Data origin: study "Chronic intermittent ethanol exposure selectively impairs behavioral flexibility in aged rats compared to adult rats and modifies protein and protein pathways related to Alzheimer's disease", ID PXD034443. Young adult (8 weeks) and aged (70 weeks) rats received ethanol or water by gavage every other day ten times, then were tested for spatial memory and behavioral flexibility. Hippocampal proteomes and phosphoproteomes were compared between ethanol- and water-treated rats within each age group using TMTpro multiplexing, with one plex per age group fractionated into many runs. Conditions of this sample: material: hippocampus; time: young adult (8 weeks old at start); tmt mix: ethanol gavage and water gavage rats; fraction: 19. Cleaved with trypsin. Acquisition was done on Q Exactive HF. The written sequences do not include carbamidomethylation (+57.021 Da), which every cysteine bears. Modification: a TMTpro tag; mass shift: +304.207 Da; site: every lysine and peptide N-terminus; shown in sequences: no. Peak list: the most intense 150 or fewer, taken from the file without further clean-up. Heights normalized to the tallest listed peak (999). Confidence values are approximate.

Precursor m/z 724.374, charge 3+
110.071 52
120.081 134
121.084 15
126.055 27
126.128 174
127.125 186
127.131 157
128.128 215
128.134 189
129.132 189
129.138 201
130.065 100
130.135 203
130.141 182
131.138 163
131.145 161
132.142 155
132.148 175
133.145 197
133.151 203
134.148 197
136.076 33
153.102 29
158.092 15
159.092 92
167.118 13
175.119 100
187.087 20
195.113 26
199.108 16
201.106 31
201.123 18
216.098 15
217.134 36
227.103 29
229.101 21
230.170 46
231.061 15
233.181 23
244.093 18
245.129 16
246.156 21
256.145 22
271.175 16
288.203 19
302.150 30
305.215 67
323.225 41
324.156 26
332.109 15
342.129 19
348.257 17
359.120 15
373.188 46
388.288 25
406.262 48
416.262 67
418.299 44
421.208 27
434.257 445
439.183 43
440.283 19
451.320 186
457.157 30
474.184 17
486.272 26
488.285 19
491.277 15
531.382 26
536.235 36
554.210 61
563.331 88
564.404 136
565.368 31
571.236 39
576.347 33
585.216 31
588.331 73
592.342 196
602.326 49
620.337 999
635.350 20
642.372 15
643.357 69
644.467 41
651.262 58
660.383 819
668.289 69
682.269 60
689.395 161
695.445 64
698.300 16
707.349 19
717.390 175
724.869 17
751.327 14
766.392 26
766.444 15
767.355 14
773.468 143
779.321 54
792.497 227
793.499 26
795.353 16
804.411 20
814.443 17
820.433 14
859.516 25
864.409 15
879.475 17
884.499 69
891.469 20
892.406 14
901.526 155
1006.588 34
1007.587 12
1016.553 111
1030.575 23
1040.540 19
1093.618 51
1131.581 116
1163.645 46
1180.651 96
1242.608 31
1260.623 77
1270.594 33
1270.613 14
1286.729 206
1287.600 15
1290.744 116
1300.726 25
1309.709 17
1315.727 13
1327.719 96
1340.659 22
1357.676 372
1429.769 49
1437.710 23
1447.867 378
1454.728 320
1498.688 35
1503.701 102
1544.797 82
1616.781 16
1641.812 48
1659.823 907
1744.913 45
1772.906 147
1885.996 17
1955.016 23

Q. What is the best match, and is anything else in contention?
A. EWPPPEDDQLPFGALR (99%)

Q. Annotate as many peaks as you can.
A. b2 (620.34) | y6 (660.38) | b1 (434.26) | y12 (1357.68) | y13 (1454.73) | tag reporter (128.13) | tag reporter (133.15) | tag reporter (130.14) | tag reporter (129.14) | tag reporter (133.15) | tag reporter (134.15) | a2 (592.34) | tag reporter (129.13) | tag reporter (128.13) | tag reporter (127.13) | tag reporter (130.14) | b3 (717.39) | tag reporter (132.15) | tag reporter (126.13) | tag reporter (131.14) | tag reporter (131.15) | a3 (689.40) | tag reporter (127.13) | tag reporter (132.14) | y8 (901.53) | y7 (773.47) | imm F (120.08) | y10 (1131.58) | y9 (1016.55) | y1 (175.12) | imm W (159.09) | y5 (563.33) | y11 (1260.62) | y6-NH3 (643.36) | y8-NH3 (884.50) | whole tag (305.22) | y4 (416.26) | int. PPEDD (554.21) | int. PPEDDQ (682.27) | int. PPPEDD (651.26) | b2-H2O (602.33) | a1 (406.26) | int. PFGA (373.19) | int. PPED (439.18) | int. PF-CO (217.13) | int. PPPED (536.24) | b8 (1270.59) | y11-H2O (1242.61) | int. PEDDQ (585.22) | int. PFG (302.15) | int. PEDD (457.16) | int. PE (227.10) | int. PPPE (421.21) | int. PPE (324.16) | int. PP (195.11) | int. QLPF (486.27) | y13-NH3 (1437.71) | y12-NH3 (1340.66) | b6 (1040.54) | y2 (288.20) | int. PED (342.13) | int. DQ (244.09) | b4 (814.44) | int. PE-CO (199.11) | int. PEDDQL (698.30) | int. PF (245.13) | y2-NH3 (271.18) | int. DD (231.06) | int. DQ-CO (216.10) | imm F isotope (121.08) | y1-NH3 (158.09) | int. DDQ (359.12) | int. PP-CO (167.12)

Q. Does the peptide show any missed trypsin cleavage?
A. None were missed.

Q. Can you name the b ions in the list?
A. b1, b2, b3, b4, b6 and b8.

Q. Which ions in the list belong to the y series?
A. y1, y2, y4, y5, y6, y7, y8, y9, y10, y11, y12 and y13.